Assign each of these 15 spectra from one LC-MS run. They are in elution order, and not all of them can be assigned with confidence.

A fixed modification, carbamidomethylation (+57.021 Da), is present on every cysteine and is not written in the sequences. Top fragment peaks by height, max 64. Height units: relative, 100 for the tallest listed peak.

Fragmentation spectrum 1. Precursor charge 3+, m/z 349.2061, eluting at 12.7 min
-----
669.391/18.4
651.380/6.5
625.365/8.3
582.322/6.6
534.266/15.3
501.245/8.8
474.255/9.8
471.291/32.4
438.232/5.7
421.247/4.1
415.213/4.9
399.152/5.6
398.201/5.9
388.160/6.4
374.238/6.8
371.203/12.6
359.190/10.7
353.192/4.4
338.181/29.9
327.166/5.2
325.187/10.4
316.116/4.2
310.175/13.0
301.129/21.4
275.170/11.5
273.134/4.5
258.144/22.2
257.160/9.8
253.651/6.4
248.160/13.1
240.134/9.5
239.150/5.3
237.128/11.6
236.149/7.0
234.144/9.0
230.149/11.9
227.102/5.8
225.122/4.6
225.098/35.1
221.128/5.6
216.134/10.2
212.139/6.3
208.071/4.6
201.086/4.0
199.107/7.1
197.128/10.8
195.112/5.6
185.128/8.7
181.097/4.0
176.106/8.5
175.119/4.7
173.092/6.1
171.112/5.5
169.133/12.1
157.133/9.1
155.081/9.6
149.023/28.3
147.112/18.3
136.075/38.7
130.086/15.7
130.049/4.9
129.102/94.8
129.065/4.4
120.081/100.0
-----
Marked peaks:
F immonium: 120.081
y1-H2O: 129.102
y1-NH3: 130.086
y1: 147.112
a2: 221.128
y4++: 236.149
y2-H2O: 257.160
y2-NH3: 258.144
y2: 275.170
PVQ internal: 325.187
y3: 374.238
y4: 471.291
y6-H2O: 651.380
y6: 669.391
Rank 1: FTKPTPVQK (95%)
PTMs: none | Formula: C49H80N12O13

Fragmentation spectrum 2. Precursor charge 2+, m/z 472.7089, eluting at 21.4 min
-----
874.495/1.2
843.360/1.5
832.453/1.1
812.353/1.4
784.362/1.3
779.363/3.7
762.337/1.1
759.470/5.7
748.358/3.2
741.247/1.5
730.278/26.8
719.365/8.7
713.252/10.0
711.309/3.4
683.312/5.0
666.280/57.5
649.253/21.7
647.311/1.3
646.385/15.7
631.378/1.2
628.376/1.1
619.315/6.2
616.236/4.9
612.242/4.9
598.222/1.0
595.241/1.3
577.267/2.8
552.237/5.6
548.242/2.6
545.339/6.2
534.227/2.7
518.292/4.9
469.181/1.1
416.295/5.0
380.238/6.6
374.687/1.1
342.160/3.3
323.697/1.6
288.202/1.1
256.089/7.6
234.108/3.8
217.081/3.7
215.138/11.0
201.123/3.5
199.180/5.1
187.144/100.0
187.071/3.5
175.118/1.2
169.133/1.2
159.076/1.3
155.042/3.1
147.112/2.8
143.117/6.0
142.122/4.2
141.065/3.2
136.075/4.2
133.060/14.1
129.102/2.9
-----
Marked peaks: no ion series assigned
Rank 1: no reliable match
Several fragments fit a peptide of similar m/z: ADLTELRK, charge 2, m/z 473.27; its peaks: y1 147.112, b2 187.071, y3 416.295, y4 545.339, y5 646.385, y6 759.470, y7 874.495

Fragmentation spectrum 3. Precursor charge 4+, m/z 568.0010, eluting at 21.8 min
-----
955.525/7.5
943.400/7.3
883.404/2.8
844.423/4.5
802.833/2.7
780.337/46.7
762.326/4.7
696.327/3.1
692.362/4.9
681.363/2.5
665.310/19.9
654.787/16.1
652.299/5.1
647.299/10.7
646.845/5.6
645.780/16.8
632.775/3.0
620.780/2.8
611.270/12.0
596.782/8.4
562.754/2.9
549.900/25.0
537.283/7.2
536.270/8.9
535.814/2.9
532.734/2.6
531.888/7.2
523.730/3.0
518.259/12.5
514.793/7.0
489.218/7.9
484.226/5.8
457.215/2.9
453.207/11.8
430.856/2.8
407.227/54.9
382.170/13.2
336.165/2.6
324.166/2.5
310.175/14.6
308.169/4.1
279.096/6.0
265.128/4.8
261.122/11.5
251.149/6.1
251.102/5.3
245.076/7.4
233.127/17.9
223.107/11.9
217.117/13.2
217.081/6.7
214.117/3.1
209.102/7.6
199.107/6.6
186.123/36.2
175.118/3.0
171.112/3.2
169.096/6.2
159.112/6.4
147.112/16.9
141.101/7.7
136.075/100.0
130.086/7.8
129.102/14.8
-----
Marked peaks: no ion series assigned
Rank 1: not identified

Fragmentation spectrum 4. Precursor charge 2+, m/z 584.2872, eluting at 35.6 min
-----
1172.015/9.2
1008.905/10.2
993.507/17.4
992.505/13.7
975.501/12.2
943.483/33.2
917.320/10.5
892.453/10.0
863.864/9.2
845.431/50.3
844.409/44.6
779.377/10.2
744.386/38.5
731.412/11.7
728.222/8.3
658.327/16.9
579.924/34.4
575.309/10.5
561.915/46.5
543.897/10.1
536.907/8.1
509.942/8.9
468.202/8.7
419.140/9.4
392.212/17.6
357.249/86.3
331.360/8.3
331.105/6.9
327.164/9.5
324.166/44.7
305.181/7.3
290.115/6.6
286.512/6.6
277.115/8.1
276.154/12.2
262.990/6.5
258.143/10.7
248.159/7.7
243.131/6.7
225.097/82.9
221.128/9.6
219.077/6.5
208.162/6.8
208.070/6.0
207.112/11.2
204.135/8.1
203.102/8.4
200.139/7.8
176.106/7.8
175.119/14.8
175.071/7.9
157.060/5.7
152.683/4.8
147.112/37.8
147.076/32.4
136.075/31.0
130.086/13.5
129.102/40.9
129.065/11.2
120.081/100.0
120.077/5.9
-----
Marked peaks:
y1-H2O: 129.102
y1-NH3: 130.086
y1: 147.112
b2: 225.097
b3: 324.166
y6: 658.327
y7: 844.409
y8: 943.483
Rank 1: SHVWGPNGWK (75%); alternatively another sequence or form (25%)

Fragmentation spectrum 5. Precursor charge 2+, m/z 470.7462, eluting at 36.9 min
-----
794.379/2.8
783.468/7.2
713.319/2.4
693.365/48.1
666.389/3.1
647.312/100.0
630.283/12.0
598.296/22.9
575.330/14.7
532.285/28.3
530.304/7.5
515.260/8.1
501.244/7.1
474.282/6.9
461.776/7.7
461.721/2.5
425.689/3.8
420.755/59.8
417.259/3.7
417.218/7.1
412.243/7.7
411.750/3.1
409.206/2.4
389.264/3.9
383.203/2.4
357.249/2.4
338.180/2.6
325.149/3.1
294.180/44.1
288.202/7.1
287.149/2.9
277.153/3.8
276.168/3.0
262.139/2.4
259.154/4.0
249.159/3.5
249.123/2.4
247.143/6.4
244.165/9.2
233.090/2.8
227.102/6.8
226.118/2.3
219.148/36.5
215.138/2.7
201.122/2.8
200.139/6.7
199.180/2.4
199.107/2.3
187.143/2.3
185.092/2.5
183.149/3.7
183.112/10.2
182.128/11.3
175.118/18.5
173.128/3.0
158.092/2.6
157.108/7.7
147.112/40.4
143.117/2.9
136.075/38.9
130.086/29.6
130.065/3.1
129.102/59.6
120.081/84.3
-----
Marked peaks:
F immonium: 120.081
y1-H2O: 129.102
y1-NH3: 130.086
y1: 147.112
y2-H2O: 276.168
y2-NH3: 277.153
b2-NH3: 287.149
y2: 294.180
a3: 389.264
y3: 409.206
b3: 417.259
b4-NH3: 515.260
b4: 532.285
b5-NH3: 630.283
b5: 647.312
b6: 794.379
Rank 1: RFIDDFK (70%); alternatively another sequence or form (30%)

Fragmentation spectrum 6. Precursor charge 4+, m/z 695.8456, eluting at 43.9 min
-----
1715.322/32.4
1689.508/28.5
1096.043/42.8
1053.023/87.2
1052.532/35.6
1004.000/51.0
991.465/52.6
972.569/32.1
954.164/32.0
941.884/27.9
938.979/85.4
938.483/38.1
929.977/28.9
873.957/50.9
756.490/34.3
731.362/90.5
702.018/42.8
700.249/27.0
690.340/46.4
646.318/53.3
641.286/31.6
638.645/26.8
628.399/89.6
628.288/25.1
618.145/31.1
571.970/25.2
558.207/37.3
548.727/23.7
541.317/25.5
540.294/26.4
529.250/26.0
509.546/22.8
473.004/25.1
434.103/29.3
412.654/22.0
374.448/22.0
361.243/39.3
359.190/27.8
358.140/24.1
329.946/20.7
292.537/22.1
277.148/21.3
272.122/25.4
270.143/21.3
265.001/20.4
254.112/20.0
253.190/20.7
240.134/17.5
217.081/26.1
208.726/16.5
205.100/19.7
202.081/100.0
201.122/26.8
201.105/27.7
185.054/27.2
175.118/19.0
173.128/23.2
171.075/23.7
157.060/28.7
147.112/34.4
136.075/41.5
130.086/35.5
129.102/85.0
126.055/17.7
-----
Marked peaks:
y1-H2O: 129.102
y1-NH3: 130.086
y1: 147.112
b2-NH3: 185.054
b2: 202.081
PME internal: 358.140
TKE internal: 359.190
y3: 361.243
y6: 628.399
y19+++: 702.018
y7: 756.490
y16++: 873.957
y17-NH3++: 929.977
y17++: 938.483
y9: 972.569
y18++: 1004.000
y19++: 1052.532
y20++: 1096.043
Rank 1: SNTSTVSPMEEADTKETSEKGPITLK (90%)
PTMs: none | Formula: C115H194N30O47S

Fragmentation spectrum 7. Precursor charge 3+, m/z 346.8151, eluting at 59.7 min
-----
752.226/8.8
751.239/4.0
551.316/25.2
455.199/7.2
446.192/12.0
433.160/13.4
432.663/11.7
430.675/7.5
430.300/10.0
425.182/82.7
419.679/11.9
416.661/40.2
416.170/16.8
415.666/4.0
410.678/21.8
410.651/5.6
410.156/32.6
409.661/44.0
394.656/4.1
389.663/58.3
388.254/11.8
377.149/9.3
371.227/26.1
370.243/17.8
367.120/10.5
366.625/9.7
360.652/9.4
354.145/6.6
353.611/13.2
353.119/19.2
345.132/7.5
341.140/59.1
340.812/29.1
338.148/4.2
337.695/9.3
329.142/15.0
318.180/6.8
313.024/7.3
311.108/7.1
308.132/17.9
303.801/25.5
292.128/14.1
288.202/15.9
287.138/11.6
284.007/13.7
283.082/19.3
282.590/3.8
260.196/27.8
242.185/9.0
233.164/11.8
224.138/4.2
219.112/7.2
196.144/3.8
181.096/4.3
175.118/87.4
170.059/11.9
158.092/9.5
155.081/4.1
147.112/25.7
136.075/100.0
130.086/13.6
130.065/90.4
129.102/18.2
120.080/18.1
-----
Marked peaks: no ion series assigned
Rank 1: no peptide assigned

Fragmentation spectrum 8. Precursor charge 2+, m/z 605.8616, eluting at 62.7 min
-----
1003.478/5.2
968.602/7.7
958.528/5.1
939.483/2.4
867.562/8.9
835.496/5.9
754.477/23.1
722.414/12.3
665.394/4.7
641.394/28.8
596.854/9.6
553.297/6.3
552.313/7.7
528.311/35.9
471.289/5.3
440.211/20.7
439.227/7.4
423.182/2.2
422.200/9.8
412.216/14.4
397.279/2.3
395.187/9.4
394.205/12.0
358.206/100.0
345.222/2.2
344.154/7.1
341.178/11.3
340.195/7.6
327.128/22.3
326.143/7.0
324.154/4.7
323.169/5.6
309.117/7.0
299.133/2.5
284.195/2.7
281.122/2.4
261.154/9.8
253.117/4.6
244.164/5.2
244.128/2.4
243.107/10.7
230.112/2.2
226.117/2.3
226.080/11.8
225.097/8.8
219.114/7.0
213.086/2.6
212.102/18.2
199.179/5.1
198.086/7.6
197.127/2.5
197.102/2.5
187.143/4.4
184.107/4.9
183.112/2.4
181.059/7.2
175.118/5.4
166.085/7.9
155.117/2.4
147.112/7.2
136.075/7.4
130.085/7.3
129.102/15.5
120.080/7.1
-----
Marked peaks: no ion series assigned
Rank 1: unknown

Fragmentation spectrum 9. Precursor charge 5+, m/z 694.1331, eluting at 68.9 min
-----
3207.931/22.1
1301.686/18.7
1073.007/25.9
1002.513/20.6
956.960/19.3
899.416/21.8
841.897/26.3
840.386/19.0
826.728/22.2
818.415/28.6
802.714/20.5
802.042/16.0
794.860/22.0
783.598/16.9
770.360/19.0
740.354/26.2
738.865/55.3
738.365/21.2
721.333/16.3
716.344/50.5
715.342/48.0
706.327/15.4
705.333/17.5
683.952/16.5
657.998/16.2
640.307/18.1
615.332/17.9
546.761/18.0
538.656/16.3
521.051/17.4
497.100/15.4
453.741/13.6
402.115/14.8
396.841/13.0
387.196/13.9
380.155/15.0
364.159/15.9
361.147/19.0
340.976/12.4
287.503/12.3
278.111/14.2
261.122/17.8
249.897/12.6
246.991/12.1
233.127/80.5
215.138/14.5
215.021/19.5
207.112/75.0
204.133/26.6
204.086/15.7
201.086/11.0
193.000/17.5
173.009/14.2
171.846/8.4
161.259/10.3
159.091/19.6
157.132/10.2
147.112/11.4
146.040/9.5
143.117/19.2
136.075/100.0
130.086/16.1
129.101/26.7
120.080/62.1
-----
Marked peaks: no ion series assigned
Rank 1: unidentified

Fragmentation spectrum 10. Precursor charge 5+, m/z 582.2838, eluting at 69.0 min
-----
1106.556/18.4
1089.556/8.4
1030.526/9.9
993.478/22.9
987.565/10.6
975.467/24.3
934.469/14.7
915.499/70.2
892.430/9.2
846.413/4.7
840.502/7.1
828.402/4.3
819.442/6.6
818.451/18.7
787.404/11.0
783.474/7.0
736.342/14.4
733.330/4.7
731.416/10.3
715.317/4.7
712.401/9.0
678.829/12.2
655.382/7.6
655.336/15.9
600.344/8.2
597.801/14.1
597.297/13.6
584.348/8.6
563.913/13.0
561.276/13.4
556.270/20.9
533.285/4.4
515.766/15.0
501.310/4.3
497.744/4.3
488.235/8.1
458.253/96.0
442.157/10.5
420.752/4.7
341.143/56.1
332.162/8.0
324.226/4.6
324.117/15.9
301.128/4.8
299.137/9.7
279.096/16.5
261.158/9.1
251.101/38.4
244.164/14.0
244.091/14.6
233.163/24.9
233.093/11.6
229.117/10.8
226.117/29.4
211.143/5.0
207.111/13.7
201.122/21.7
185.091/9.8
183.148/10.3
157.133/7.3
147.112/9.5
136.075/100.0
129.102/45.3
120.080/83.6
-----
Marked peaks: no ion series assigned
Rank 1: no reliable match

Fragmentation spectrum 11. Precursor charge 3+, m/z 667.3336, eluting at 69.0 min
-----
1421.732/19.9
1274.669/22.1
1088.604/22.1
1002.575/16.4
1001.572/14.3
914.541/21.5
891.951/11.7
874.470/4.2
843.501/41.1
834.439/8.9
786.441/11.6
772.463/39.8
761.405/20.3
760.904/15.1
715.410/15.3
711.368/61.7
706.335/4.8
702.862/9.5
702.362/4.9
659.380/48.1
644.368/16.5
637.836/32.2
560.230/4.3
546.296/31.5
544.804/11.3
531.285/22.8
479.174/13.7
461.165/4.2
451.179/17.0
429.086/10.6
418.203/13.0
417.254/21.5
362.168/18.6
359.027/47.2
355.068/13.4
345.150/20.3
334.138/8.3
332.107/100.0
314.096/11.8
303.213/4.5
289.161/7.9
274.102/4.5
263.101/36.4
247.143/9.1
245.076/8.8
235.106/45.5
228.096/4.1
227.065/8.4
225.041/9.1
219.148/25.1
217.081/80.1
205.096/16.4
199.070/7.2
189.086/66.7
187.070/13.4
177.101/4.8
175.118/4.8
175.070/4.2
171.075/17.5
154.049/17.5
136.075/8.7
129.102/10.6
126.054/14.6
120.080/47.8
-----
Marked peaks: no ion series assigned
Rank 1: no reliable match

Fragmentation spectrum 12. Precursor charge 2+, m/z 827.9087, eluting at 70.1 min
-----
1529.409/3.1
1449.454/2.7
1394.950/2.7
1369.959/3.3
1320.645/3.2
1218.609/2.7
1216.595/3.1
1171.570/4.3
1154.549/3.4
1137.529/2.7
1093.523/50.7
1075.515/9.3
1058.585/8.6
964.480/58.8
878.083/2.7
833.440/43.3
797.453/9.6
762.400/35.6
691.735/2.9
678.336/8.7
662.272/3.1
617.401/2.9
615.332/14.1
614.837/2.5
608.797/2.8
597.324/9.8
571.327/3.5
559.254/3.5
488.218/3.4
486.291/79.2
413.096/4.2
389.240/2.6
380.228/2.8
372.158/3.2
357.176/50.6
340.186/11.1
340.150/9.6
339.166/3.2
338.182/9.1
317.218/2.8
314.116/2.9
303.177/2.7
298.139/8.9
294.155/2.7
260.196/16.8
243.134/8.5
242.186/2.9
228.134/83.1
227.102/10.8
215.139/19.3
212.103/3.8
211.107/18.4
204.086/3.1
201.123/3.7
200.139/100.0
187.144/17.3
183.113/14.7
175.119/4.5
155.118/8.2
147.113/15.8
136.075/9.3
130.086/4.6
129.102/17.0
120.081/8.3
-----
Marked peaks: no ion series assigned
Rank 1: unassigned

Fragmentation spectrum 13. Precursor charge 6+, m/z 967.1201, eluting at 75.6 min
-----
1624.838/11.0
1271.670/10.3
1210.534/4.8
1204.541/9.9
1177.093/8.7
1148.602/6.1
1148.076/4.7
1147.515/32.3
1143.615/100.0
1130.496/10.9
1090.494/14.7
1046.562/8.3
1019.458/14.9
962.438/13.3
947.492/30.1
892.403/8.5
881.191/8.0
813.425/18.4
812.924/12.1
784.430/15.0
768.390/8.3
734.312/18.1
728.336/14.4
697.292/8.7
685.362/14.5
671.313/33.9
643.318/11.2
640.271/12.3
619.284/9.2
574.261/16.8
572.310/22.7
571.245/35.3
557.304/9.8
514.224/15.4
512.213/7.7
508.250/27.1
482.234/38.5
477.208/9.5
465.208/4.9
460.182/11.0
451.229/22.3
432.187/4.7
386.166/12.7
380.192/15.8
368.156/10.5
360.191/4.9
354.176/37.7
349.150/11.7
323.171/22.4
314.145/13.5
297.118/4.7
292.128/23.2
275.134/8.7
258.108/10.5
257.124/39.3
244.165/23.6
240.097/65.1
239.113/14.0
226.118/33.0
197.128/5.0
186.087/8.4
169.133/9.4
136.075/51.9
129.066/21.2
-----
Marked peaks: no ion series assigned
Rank 1: no reliable match

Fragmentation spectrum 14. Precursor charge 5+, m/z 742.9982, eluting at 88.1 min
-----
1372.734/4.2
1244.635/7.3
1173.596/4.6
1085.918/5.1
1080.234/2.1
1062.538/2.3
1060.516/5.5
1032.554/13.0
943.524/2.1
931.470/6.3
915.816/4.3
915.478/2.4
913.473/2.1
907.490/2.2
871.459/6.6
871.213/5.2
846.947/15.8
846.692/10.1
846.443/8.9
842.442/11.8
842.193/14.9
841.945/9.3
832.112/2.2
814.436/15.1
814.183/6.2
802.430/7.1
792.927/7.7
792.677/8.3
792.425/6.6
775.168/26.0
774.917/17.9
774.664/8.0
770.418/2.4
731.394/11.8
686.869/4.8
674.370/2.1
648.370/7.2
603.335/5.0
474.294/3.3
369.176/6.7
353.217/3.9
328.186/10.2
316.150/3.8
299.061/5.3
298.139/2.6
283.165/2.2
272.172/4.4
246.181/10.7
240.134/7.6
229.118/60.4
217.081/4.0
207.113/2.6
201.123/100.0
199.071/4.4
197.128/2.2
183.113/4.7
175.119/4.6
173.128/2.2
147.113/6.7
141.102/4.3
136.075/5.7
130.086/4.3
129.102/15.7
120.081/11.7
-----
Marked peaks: no ion series assigned
Rank 1: no confident match

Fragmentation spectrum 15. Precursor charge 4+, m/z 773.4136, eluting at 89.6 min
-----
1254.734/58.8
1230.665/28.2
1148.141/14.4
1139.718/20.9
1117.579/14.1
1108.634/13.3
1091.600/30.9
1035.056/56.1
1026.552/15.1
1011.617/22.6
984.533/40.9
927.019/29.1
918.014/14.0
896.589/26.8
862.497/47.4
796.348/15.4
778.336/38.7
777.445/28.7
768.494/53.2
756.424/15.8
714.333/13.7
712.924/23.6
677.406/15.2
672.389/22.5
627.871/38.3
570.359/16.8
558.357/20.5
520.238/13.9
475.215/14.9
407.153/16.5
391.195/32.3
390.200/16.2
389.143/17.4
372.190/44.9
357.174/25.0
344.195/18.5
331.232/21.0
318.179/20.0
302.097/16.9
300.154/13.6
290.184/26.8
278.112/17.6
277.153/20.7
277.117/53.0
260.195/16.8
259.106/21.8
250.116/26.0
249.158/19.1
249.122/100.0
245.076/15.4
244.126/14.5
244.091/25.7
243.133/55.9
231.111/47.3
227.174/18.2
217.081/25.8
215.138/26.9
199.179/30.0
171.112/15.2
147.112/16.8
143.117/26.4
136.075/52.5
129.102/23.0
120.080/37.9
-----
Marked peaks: no ion series assigned
Rank 1: unknown
Several fragments fit a peptide of similar m/z: EFLENYLLTDEGLEAVNKDKPLGAVALK, charge 4, m/z 773.17; its peaks: y1 147.112, y2 260.195, b2 277.117, y3 331.232, b3 390.200, y6 558.357, y8 768.494, b6 796.348, y9 896.589, y10 1011.617, y11 1139.718

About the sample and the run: Species of origin: Saccharomyces cerevisiae. The study compares the two isoforms of the yeast oligosaccharyltransferase complex, containing either Ost3p or Ost6p, purified from engineered strains that express only one isoform. Mass spectrometry of the purified complexes measured glycosylation site occupancy (after EndoH treatment) and site-specific glycan profiles on the complex glycoproteins Stt3p, Wbp1p and Ost1p. Kinetic assays with synthetic peptides and lipid-linked oligosaccharides were done separately by UPLC. Experimental condition: strain: BY4742 derivative; material: purified oligosaccharyltransferase complex; genotype: OST3 complex only (ost6 deletion, OST3 overexpression, OST4-1D4 tag); extract: tryptic peptides, EndoH deglycosylated. The proteins had been digested by trypsin. Acquired on Q Exactive with HCD.